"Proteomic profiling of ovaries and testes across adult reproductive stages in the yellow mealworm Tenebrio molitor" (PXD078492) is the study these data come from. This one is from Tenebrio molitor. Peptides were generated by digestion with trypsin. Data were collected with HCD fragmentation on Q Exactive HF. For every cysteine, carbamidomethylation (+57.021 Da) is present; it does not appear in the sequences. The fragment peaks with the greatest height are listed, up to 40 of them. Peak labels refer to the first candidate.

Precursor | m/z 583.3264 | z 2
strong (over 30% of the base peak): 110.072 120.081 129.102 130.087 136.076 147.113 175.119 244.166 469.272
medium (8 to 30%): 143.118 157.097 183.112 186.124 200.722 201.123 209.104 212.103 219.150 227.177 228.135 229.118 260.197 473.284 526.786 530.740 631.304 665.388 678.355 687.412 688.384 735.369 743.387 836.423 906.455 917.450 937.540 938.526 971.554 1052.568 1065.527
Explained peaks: 129.102 (y1-H2O+), 130.087 (y1-NH3+), 136.076 (Y immonium), 147.113 (y1+), 201.123 (a2+), 229.118 (b2+), 260.197 (y2+), 469.272 (y8++), 526.786 (y9++), 665.388 (y5+), 743.387 (b7+), 906.455 (b8+), 937.540 (y8+), 1052.568 (y9+)
Possible identities: {"LDSGKELYIK": "high, 99%"}
Modified residues: none; Chemical formula: C53H88N12O17; Monoisotopic mass: 1164.6390 Da; Precursor mass error: -0.7 ppm; Intensity explained: 50%; Bonds covered: 6 of 9; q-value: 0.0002; Residues whose order the peaks leave open: S3-K5, E6-L7